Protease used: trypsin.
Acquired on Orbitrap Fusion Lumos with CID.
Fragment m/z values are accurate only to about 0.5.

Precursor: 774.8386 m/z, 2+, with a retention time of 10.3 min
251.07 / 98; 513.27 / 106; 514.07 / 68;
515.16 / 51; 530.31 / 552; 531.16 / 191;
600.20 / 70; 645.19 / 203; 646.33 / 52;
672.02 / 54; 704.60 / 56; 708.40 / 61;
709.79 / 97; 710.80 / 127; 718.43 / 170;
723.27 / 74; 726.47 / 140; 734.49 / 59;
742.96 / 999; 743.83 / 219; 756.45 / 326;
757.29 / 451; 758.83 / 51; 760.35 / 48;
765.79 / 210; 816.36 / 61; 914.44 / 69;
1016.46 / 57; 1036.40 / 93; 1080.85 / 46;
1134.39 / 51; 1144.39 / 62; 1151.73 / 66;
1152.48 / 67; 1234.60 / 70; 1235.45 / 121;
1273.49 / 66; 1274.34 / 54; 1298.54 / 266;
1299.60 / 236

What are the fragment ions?
760.35: y6; 1036.40: y8; 1298.54: y10; 718.43: y11^2; 251.07: b2; 513.27: b4; 1016.46: b8; 1144.39: b9; 1273.49: b10; 1134.39: y9-17; 765.79: p-18^2; 1274.34: b10 M+1; 1299.60: y10 M+1

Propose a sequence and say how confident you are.
LHM[Oxidation]DM[Oxidation]ENLQEEK (very high)

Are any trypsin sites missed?
Missed sites: 0.

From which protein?
Sarcolemmal membrane-associated protein (Slmap, Q3URD3), residues 572 to 583.